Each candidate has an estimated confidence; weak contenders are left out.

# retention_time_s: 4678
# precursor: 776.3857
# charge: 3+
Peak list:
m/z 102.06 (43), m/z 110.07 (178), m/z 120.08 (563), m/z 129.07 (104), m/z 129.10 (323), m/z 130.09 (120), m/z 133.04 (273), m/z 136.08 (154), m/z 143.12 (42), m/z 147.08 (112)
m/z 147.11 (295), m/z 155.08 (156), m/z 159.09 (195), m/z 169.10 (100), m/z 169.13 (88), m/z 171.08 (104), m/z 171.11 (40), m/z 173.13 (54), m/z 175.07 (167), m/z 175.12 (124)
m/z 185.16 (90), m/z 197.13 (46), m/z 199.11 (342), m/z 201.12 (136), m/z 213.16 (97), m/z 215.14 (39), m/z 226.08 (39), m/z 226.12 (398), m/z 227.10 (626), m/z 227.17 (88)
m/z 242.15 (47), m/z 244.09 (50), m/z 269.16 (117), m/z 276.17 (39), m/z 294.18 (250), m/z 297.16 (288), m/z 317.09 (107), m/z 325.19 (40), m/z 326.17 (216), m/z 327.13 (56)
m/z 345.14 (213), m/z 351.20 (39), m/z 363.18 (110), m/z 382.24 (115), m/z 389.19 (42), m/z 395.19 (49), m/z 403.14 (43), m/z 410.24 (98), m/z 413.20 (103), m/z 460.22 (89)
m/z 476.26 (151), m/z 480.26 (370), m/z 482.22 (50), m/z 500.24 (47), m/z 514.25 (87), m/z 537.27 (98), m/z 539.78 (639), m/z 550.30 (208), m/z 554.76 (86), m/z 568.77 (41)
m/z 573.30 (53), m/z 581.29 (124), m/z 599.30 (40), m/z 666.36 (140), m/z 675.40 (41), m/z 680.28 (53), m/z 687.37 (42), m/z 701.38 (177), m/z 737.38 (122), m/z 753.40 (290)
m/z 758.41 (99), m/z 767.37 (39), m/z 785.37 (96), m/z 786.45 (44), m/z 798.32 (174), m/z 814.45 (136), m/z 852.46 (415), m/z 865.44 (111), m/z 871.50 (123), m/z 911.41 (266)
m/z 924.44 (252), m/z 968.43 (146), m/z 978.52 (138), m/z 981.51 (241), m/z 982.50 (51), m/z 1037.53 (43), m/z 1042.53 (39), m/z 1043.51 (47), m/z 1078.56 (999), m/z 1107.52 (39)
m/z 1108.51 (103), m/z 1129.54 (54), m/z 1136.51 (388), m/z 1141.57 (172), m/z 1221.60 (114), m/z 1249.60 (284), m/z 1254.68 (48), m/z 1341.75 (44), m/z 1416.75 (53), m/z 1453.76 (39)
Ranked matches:
1. SSC(cam)TPQHIGPAIPEVSSVWFK, 99%
Formula: C105H159N27O31S | Calculated mass: 2326.1416 Da | Precursor error: -2.7 ppm | Bonds covered: 13 of 20
Annotated peaks: E immonium at 102.06, H immonium at 110.07, F immonium at 120.08, y1-H2O+ at 129.10, y1-NH3+ at 130.09, C(cam) immonium at 133.04, IG-CO internal at 143.12, a2+ at 147.08, y1+ at 147.11, GP internal at 155.08, W immonium at 159.09, PA internal at 169.10, IG internal at 171.11, b2+ at 175.07, TP internal at 199.11, PQ internal at 226.12, PE internal at 227.10, y2-H2O+ at 276.17, y2+ at 294.18, b3-H2O+ at 317.09, PEV internal at 326.17, PQH internal at 363.18, PEVS internal at 413.20, SSVW internal at 460.22, PQHI internal at 476.26, y3+ at 480.26, PEVSS internal at 500.24, y9++ at 539.78, b11++ at 568.77, y5+ at 666.36, y6+ at 753.40, b7+ at 798.32, y7+ at 852.46, b8+ at 911.41, b18++ at 924.44, b9+ at 968.43, y8+ at 981.51, y9+ at 1078.56, b11+ at 1136.51, a12+ at 1221.60, b12+ at 1249.60, y13+ at 1416.75

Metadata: The specimen is from Homo sapiens. Experimental condition: material: liver tissue; method: LC-MS/MS, Q Exactive HF. The experiment used HCD for fragmentation.